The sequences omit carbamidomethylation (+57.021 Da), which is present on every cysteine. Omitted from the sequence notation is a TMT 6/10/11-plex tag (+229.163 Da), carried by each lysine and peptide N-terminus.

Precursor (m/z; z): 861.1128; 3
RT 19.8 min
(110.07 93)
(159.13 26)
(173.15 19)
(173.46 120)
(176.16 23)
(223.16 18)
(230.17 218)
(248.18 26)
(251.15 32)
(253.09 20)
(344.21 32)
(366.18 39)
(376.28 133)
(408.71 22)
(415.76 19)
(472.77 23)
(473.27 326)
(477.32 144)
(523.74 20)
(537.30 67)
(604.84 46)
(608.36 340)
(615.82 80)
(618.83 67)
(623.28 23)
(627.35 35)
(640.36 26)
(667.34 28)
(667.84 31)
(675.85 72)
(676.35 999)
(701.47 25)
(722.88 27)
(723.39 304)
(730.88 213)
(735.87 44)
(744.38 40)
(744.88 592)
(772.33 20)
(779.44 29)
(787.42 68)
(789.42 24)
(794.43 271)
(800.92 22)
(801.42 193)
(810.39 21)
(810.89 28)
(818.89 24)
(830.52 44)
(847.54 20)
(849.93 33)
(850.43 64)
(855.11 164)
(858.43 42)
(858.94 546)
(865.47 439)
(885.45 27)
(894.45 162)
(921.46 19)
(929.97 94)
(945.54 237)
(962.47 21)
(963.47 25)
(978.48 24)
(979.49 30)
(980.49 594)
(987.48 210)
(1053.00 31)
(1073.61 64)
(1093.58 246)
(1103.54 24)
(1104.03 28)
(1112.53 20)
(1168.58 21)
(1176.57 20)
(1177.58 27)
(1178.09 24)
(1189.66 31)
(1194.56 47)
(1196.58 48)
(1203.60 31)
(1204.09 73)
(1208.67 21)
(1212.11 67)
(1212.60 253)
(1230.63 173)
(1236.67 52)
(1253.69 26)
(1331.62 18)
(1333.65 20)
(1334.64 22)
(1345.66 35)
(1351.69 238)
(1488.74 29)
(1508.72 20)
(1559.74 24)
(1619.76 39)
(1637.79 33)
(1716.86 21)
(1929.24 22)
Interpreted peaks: 376.28 is y1; 477.32 is y2; 608.36 is y3; 723.39 is y4; 794.43 is y5; 865.47 is y6; 980.49 is y7; 1093.58 is y8; 1230.63 is y9; 615.82 is y9++; 1345.66 is y10; 1508.72 is y11; 818.89 is y12++; 344.21 is b1; 701.47 is b2; 830.52 is b3; 415.76 is b3++; 945.54 is b4; 473.27 is b4++; 1073.61 is b5; 537.30 is b5++; 1236.67 is b6; 618.83 is b6++; 1351.69 is b7; 676.35 is b7++; 1488.74 is b8; 744.88 is b8++; 801.42 is b9++; 1716.86 is b10; 858.94 is b10++; 894.45 is b11++; 929.97 is b12++; 987.48 is b13++; 1053.00 is b14++; 962.47 is y7-H2O; 963.47 is y7-NH3; 1619.76 is y12-NH3; 810.39 is y12-NH3++; 667.34 is b7-H2O++; 667.84 is b7-NH3++; 735.87 is b8-H2O++; 849.93 is b10-H2O++; 885.45 is b11-H2O++; 921.46 is b12-NH3++; 978.48 is b13-H2O++; 1208.67 is a6; 855.11 is precursor-H2O+++; 223.16 is internal HL-CO; 251.15 is internal HL; 253.09 is internal DH; 366.18 is internal DHL; 110.07 is immonium H; 230.17 is tag ion; 810.89 is y12-NH3++ 13C; 850.43 is b10-H2O++ 13C
Proposed peptide: NKEDQYDHLDAADMTK
Chance of being right: 99%
Mods: only the fixed ones
Precursor error: +2.6 ppm
Intensity explained: 81%
Neutral mass: 2580.317 Da
Residues the ladder does not order: none

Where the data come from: The analysed material came from Homo sapiens. Experimental condition: material: sperm from semen; clinical group: normal. Digestion: trypsin. Spectra from Orbitrap Fusion, fragmentation method HCD.